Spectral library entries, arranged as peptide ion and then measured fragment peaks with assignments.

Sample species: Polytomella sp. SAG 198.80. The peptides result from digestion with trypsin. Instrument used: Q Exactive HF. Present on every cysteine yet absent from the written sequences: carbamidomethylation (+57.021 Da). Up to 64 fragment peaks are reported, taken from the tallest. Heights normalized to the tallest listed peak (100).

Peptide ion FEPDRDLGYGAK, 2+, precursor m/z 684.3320
110.072: 3%
120.081: 5% "Imm-F"
129.103: 9% "y1-18"
130.087: 4% "y1-17"
136.076: 5% "Imm-Y"
147.113: 8% "y1"
159.077: 3%
175.119: 4%
201.123: 3% "y2-17"
218.150: 3% "y2"
230.114: 3%
237.132: 2%
244.166: 7%
249.124: 10% "a2"
259.105: 3% "b2-18"
260.197: 3%
275.172: 4% "y3"
285.134: 4%
292.131: 2% "internal-YGA"
301.151: 2%
312.167: 4%
330.177: 6%
341.219: 7%
344.195: 2%
355.070: 3%
359.026: 7%
383.240: 4%
400.268: 2%
423.203: 5%
424.209: 6%
430.227: 4%
438.236: 3% "y4"
441.240: 20%
469.223: 7%
471.304: 2%
473.309: 2%
484.213: 3% "internal-PDRD"
486.746: 2%
495.253: 7% "y5"
504.740: 5%
525.271: 3%
537.762: 10% "y10-17^2"
546.278: 45% "y10^2"
556.300: 39%
560.342: 6%
566.277: 3%
608.335: 4% "y6"
610.805: 5% "y11^2"
631.375: 14%
642.341: 4%
667.367: 28%
732.425: 23%
747.401: 9%
760.328: 7% "b6"
843.462: 20%
860.478: 22%
874.405: 18%
930.435: 12% "b8"
943.515: 31%
1007.512: 30%
1065.496: 23%
1073.529: 22% "y10-18"
1091.541: 100% "y10"
1193.549: 35%
ID confidence: 0.99

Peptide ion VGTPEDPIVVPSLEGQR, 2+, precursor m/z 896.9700
227.101: 1% "internal-PE"
296.195: 4% "internal-VVP"
304.160: 2%
310.211: 2% "internal-PIV"
314.206: 2%
342.127: 9% "internal-PED"
360.196: 2% "y3"
367.233: 1%
385.242: 1%
409.278: 1% "internal-PIVV"
425.180: 3%
439.179: 1% "internal-PEDP"
443.174: 1% "internal-TPED"
482.211: 2%
506.234: 2%
524.272: 2%
535.239: 1%
552.262: 3% "internal-PEDPI"
578.292: 2%
581.252: 3% "b6-18"
590.276: 1%
599.264: 1% "b6"
605.301: 2%
618.282: 1%
623.347: 1%
651.331: 4% "internal-PEDPIV"
661.324: 2%
689.337: 2%
725.330: 2%
749.392: 3%
752.376: 1%
768.402: 1% "y14^2"
769.381: 3% "y7-17"
776.349: 5%
786.405: 45% "y7"
791.381: 2% "b8-18"
809.398: 1% "b8"
845.409: 2%
849.466: 4%
868.448: 3% "y8-17"
885.474: 27% "y8"
891.371: 7%
899.490: 13%
918.430: 7%
944.477: 5%
972.425: 8%
982.428: 7%
984.545: 23% "y9"
1004.461: 5%
1097.622: 7% "y10"
1105.505: 16%
1114.546: 24%
1178.544: 20%
1188.648: 8%
1194.677: 100% "y11"
1218.589: 8%
1229.566: 6%
1293.580: 4%
1300.605: 8%
1303.646: 3%
1309.702: 17% "y12"
1365.628: 10%
1438.742: 5% "y13"
1535.780: 10%
ID confidence: 0.99

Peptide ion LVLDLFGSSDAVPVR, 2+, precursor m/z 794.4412
110.071: 1%
120.081: 3% "Imm-F"
129.102: 2%
136.076: 2%
143.118: 2% "internal-AV-28"
147.112: 2%
169.133: 1% "internal-VP-28"
171.113: 3% "internal-AV"
173.129: 1%
175.119: 3% "y1"
185.165: 6% "a2"
197.128: 2% "internal-VP"
201.123: 3% "internal-LD-28"
210.831: 1%
213.160: 6% "b2"
226.155: 1%
229.117: 2% "internal-LD"
242.150: 2%
244.165: 8%
260.106: 1%
312.156: 1%
328.185: 3% "internal-VLD"
334.150: 2%
342.203: 5% "internal-LDL"
354.215: 4% "y3-17"
371.240: 12% "y3"
376.189: 1%
423.198: 1%
441.269: 9% "b4"
443.263: 2%
480.220: 2%
484.223: 2%
486.256: 1%
489.272: 3% "internal-LDLF"
529.266: 2%
541.345: 21% "y5"
588.332: 6%
596.355: 4%
617.331: 2%
656.378: 3% "y6"
664.343: 4%
675.360: 3%
700.307: 4%
702.819: 3%
743.399: 6% "y7"
778.375: 3%
803.625: 3%
820.379: 3%
823.519: 5%
830.432: 16% "y8"
835.391: 4%
843.502: 8%
878.442: 5%
887.455: 91% "y9"
895.429: 5%
921.582: 6%
958.533: 8%
1034.516: 100% "y10"
1108.486: 6%
1144.600: 32%
1147.613: 45% "y11"
1262.630: 56% "y12"
1272.666: 9%
1375.715: 35% "y13"
ID confidence: 0.99

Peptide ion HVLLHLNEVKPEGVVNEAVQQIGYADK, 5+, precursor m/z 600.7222
129.102: 4% "y1-18"
136.075: 4% "Imm-Y"
258.121: 4%
288.081: 15%
333.175: 7% "y3"
383.190: 5% "internal-PEGV"
452.728: 5% "y8-18^2"
478.767: 7% "b8^2"
496.235: 4% "y4"
513.296: 16%
519.250: 6%
522.629: 11% "b14^3"
528.296: 4% "b9^2"
546.313: 6%
546.654: 7%
553.260: 38% "y5"
555.648: 16% "b15^3"
565.304: 5%
587.991: 5%
588.317: 10%
592.314: 9%
593.663: 23% "b16^3"
596.303: 5% "internal-PEGVVN"
616.305: 4%
627.354: 4%
631.007: 4%
636.679: 21% "b17^3"
652.339: 56%
660.357: 7% "b18^3"
666.340: 25% "y6"
689.317: 6%
705.871: 11%
713.452: 6% "b6"
715.403: 6%
718.352: 11%
725.411: 4%
729.851: 5%
735.370: 9%
738.402: 4%
747.382: 4%
774.426: 8% "b14-18^2"
777.376: 19% "y7-17"
781.391: 8%
783.438: 16% "b14^2"
794.388: 21% "y7"
799.403: 100%
802.433: 4%
829.446: 28%
832.966: 29% "b15^2"
840.438: 6%
853.427: 5%
889.990: 18% "b16^2"
905.430: 37% "y8-17"
912.491: 20%
922.448: 20% "y8"
924.470: 8%
942.528: 27%
953.497: 6%
966.434: 8%
973.526: 8%
986.446: 6%
990.533: 15%
1055.586: 39% "b9"
1183.683: 12% "b10"
ID confidence: 0.99

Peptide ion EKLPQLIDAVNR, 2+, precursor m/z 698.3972
129.101: 2%
175.118: 1% "y1"
209.102: 1%
226.117: 2% "internal-PQ"
240.133: 3% "b2-18"
258.143: 2% "b2"
335.204: 1%
339.199: 2% "internal-LPQ"
353.216: 2% "b3-18"
371.226: 7% "b3"
459.265: 6% "y4"
504.771: 1% "y9-17^2"
513.290: 5% "y9^2"
574.290: 5% "y5"
600.300: 1%
616.301: 2%
639.309: 1%
661.829: 2%
680.327: 5%
687.375: 8% "y6"
736.374: 2%
800.457: 13% "y7"
809.446: 6%
830.424: 1%
843.410: 3%
857.416: 2%
861.402: 1%
911.477: 4%
923.465: 4%
928.511: 7% "y8"
972.457: 5%
1008.530: 5%
1025.566: 100% "y9"
1086.535: 9%
1128.564: 4%
1138.645: 13% "y10"
1185.588: 28%
1216.576: 7%
ID confidence: 0.99